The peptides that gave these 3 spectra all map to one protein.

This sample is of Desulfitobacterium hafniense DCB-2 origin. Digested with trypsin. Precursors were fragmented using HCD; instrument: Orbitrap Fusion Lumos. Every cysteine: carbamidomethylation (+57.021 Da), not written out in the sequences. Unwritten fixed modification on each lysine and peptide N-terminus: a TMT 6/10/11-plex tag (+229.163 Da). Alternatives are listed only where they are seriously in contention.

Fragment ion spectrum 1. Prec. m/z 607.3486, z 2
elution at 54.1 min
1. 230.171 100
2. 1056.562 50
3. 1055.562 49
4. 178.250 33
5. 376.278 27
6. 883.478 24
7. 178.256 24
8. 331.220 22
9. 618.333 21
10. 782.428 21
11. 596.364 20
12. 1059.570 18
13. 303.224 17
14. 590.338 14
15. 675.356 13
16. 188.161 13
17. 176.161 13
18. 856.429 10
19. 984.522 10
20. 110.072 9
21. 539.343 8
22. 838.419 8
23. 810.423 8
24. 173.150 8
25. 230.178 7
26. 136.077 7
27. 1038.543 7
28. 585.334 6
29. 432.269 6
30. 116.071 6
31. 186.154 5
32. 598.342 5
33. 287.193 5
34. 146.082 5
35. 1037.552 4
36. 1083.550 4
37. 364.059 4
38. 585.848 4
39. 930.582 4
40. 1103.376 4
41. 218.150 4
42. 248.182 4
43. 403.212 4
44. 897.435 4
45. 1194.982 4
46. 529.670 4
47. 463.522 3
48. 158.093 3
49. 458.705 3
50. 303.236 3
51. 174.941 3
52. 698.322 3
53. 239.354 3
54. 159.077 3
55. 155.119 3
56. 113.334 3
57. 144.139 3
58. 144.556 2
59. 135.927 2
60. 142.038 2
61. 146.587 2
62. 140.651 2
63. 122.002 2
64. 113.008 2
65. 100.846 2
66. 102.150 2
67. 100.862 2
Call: TTGEGYK
Estimated probability: 0.98
Lower-ranked matches: n/a
Matched peaks:
136.077	imm(Y)
230.171	cleaved tag
303.224	a1
331.220	b1
376.278	y1
432.269	b2
539.343	y2
590.338	a4
596.364	y3
598.342	prec-H2O^2
618.333	b4
675.356	b5
782.428	y5
810.423	a6
838.419	b6
883.478	y6

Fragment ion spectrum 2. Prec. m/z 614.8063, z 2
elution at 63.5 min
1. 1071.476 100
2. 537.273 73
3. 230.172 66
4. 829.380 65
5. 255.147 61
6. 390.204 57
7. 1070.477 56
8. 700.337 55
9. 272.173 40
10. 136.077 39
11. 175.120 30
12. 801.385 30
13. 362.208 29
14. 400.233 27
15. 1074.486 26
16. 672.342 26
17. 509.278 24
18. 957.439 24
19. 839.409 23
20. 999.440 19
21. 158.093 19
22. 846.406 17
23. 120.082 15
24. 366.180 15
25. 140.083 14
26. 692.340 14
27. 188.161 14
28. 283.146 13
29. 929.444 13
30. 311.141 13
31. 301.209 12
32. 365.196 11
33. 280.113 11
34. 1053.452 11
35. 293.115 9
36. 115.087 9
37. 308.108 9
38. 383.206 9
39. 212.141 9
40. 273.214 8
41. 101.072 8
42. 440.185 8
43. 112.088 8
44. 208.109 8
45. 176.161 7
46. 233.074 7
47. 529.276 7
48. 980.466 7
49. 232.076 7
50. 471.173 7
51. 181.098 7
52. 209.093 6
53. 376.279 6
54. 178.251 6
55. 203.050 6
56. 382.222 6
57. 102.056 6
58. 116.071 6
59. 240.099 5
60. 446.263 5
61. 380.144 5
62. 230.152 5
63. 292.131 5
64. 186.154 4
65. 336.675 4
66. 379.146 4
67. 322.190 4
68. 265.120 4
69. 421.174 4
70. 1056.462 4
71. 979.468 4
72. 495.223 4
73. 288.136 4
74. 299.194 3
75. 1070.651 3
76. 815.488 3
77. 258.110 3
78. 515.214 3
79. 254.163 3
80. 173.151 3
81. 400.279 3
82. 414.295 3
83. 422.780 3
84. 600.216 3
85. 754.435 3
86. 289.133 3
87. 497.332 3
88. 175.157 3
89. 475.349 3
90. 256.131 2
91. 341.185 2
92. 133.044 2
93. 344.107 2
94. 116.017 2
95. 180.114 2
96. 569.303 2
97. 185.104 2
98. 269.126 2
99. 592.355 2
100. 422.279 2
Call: CFYEQPR
Estimated probability: 0.99
Lower-ranked matches: n/a
Matched peaks:
101.072	imm(Q)
102.056	imm(E)
112.088	imm(R-NH3)
120.082	imm(F)
133.044	imm(C(cam))
136.077	imm(Y)
158.093	y1-NH3
175.120	y1
230.172	cleaved tag
240.099	internal EQ-H2O
254.163	y2-H2O
255.147	y2-NH3
258.110	internal EQ
265.120	internal YE-CO
272.173	y2
283.146	internal FY-CO
293.115	internal YE
311.141	internal FY
362.208	a1
382.222	y3-H2O
383.206	y3-NH3
390.204	b1
400.233	y3
421.174	internal YEQ
440.185	internal FYE
509.278	a2
529.276	y4
537.273	b2
672.342	a3
692.340	y5
700.337	b3
801.385	a4
829.380	b4
839.409	y6
929.444	a5
957.439	b5

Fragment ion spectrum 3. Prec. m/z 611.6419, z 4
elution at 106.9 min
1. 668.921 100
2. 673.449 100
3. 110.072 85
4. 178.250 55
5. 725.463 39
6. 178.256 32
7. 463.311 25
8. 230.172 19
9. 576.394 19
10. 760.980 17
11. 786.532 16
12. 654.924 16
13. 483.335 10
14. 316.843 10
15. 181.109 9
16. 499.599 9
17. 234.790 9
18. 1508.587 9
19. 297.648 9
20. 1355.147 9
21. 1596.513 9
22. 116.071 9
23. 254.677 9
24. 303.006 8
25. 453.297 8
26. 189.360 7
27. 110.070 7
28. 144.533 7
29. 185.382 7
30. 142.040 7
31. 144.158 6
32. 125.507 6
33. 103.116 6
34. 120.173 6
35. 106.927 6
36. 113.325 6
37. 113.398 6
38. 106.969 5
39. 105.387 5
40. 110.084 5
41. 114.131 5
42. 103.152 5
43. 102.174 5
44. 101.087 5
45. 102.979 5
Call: KLPPAEEIIAHLPLSK
Estimated probability: 0.99
Lower-ranked matches: n/a
Matched peaks:
110.072	imm(H)
230.172	cleaved tag
453.297	y6-H2O^2
463.311	y2
483.335	b5^2
576.394	y3
668.921	b8^2
673.449	y4
725.463	b9^2
760.980	b10^2
786.532	y5

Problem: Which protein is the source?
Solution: Phospho-2-dehydro-3-deoxyheptonate aldolase (Dhaf_2517, B8FUD1).

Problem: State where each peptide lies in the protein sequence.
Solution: KLPPAEEIIAHLPLSK (8-23), TTGEGYK (93-99), CFYEQPR (271-277).

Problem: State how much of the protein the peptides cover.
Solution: Sequence coverage: 30/342 residues, 9%.